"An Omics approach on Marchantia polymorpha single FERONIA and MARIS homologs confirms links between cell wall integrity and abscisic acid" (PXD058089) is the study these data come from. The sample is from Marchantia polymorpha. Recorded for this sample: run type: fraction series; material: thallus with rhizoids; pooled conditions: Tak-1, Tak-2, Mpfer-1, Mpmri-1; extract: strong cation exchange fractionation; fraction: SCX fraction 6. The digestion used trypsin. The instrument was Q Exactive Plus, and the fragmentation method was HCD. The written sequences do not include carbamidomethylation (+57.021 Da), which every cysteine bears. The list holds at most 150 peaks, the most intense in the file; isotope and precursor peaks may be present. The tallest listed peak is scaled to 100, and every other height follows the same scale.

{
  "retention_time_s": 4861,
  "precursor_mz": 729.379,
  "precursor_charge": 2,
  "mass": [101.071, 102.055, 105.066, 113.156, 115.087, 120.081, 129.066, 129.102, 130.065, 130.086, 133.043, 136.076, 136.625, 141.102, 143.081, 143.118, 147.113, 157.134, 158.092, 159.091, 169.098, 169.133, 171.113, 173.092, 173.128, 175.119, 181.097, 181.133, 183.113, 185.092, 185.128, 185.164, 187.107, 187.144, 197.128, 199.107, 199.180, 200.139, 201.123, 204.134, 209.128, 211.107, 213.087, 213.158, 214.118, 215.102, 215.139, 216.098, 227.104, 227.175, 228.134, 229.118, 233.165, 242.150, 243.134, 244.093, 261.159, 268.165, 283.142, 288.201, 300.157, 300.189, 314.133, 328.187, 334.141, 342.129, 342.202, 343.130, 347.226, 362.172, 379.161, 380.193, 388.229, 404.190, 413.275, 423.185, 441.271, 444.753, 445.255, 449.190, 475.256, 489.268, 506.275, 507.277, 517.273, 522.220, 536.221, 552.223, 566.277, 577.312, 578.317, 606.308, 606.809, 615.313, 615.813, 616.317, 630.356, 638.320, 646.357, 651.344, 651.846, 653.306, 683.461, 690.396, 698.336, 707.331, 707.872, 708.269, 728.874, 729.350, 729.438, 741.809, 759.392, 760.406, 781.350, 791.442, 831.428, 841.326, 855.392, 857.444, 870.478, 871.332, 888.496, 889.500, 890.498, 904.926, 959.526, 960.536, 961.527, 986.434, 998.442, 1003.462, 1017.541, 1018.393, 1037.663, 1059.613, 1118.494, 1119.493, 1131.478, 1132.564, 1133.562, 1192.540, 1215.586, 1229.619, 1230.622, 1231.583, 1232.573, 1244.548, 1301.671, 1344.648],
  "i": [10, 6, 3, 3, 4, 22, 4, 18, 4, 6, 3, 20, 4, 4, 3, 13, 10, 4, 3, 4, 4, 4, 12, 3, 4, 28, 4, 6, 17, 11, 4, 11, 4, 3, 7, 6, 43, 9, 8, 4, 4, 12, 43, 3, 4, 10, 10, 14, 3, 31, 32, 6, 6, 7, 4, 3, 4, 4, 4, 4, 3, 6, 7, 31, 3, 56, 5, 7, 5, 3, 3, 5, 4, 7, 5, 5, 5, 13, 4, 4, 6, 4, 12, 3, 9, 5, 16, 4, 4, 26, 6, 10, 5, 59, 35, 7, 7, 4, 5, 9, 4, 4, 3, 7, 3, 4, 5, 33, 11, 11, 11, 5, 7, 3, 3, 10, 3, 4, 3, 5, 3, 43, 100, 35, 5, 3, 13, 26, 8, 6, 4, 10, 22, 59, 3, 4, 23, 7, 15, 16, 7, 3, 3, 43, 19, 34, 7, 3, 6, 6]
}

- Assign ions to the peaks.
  {"175.119": "y1", "404.190": "y3", "517.273": "y4", "630.356": "y5", "759.392": "y6", "1003.462": "y8", "1118.494": "y9", "1231.583": "y10", "1344.648": "y11", "227.175": "b2", "158.092": "y1-NH3", "986.434": "y8-NH3", "199.180": "a2", "102.055": "immonium E", "1119.493": "y9 M+1"}

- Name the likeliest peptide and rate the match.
  ILLDDEELLNDR
Probability correct: 0.98
Likely co-fragmented peptide: LNPDEPTIASMLR, 2+, precursor 728.88. Ions: b2 228.134, y2 288.201, y4 506.275, y5 577.312, y6 690.396, y7 791.442, y8 888.496, y9 1017.541, y10 1132.564, y11 1229.619